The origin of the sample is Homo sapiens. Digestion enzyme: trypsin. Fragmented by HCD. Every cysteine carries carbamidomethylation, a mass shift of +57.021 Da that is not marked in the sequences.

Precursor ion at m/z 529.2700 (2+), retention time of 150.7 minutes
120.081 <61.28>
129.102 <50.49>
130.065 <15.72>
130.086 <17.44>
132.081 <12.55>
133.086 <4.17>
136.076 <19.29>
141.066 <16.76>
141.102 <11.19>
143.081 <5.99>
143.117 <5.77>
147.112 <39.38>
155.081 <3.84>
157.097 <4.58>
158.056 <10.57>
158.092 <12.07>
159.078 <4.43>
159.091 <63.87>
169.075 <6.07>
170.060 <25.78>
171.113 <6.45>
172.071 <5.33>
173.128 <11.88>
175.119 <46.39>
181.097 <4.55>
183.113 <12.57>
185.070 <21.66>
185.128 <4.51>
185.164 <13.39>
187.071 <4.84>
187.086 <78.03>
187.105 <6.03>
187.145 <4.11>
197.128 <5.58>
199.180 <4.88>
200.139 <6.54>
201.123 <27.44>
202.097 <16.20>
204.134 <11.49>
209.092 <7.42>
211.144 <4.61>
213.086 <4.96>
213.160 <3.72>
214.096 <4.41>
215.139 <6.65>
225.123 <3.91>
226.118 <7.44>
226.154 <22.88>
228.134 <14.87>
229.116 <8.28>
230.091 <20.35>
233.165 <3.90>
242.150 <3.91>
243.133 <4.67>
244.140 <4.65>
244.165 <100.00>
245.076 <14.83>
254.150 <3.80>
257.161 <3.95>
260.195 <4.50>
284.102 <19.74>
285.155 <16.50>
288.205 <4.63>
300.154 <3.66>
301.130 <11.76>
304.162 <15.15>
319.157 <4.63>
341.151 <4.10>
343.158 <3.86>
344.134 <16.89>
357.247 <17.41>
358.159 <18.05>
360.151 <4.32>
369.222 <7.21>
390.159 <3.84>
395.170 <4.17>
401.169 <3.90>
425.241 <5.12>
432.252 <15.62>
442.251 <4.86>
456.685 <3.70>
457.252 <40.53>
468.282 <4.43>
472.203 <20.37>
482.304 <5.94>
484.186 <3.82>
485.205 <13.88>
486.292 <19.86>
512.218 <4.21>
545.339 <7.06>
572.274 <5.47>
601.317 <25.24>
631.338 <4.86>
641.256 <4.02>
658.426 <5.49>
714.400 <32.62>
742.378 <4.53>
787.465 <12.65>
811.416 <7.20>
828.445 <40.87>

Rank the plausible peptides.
{"(+43.01)-WNLDELPK": 0.90}

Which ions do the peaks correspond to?
m/z 129.102: y1-H2O
m/z 130.086: y1-NH3
m/z 147.112: y1
m/z 159.091: immonium W
m/z 202.097: a1
m/z 226.154: y2-H2O
m/z 230.091: b1
m/z 244.165: y2
m/z 343.158: internal NLD
m/z 344.134: b2
m/z 357.247: y3
m/z 358.159: internal LDE
m/z 468.282: y4-H2O
m/z 472.203: internal NLDE
m/z 486.292: y4
m/z 601.317: y5
m/z 714.400: y6
m/z 811.416: y7-NH3
m/z 828.445: y7

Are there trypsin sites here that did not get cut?
None.

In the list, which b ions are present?
b1 and b2.

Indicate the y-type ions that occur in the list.
y1, y2, y3, y4, y5, y6 and y7.

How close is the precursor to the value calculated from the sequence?
Calc. m/z 529.2693, error +1.4 ppm.